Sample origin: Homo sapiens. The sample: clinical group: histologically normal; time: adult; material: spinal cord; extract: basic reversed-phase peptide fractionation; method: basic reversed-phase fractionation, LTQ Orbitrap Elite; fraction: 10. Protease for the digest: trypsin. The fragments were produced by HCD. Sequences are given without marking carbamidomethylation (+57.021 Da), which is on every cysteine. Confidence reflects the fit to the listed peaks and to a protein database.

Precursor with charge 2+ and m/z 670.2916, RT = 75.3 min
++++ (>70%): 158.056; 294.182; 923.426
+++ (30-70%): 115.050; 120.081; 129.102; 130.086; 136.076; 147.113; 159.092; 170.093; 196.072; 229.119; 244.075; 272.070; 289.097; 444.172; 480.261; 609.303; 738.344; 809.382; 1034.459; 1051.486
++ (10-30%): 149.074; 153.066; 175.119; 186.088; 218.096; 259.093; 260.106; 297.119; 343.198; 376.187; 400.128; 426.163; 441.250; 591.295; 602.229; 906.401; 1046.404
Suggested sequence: [Carbamyl]-NMQNAEEWFK (99%)
PTMs: carbamylation on the N-terminus | Molecular formula: C58H82N16O19S | Precursor error: +1.8 ppm | Explained intensity: 69% | Cleavages seen: 9 of 9 | Taxon: Homo sapiens | Order not fixed by the main ion series: none
Annotation: 120.081 (imm(F)), 129.102 (y1-H2O), 130.086 (y1-NH3), 147.113 (y1), 158.056 (b1), 159.092 (imm(W)), 186.088 (internal-NA), 259.093 (internal-EE), 260.106 (internal-MQ), 272.070 (b2-NH3), 289.097 (b2), 294.182 (y2), 400.128 (b3-NH3), 444.172 (internal-NAEE), 480.261 (y3), 591.295 (y4-H2O), 609.303 (y4), 738.344 (y5), 809.382 (y6), 906.401 (y7-NH3), 923.426 (y7), 1034.459 (y8-NH3), 1046.404 (b8), 1051.486 (y8)